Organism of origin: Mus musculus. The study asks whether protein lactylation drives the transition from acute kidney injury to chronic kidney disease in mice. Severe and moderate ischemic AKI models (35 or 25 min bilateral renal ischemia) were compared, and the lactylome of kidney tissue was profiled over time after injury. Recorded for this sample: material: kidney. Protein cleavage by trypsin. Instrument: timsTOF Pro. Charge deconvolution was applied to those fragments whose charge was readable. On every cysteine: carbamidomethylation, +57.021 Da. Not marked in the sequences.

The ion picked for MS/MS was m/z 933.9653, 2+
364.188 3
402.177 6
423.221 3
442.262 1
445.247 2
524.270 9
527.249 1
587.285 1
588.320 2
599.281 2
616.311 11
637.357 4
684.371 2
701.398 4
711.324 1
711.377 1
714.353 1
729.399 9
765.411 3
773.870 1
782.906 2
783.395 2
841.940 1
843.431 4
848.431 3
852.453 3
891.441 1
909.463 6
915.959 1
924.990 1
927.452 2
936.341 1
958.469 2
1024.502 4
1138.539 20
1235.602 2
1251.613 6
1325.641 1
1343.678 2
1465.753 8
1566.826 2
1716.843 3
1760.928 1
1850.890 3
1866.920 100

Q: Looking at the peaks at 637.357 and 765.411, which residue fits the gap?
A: It works out to 128.054, which fits glutamine (Q) (residue mass 128.059).

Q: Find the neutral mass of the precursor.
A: A neutral mass of 1865.916 Da follows from (m/z − 1.00728) × 2.

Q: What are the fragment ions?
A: y3+ +FEK at 423.22 | y4+ +T at 524.27 | y5+ +I at 637.36 | y6+ +Q at 765.41 | y7+ +S at 852.45 | y8+ +G at 909.46 | y9+ +D at 1024.50 | y10+ +N at 1138.54 | y11+ +L at 1251.61 | y12+ +K(+86.04) at 1465.75 | y13++ +V at 782.91 | y14++ +M at 848.43 | b4+ at 402.18 | b5+ +K(+86.04) at 616.31 | b6+ +L at 729.40 | b7+ +N at 843.43 | b8+ +D at 958.47 | b12+ at 1343.68 | y8-H2O+ at 891.44 | b5-NH3+ at 599.28 | b6-H2O+ at 711.38 | b12-H2O+ at 1325.64 | b13-NH3++ at 714.35 | a5+ at 588.32 | a6+ at 701.40 | precursor+ at 1866.92 | internal K(+86.04)LN at 442.26 | internal MVK(+86.04) at 445.25

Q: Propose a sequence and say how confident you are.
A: GNMVK(+86.04)LNDGSQITFEK [good]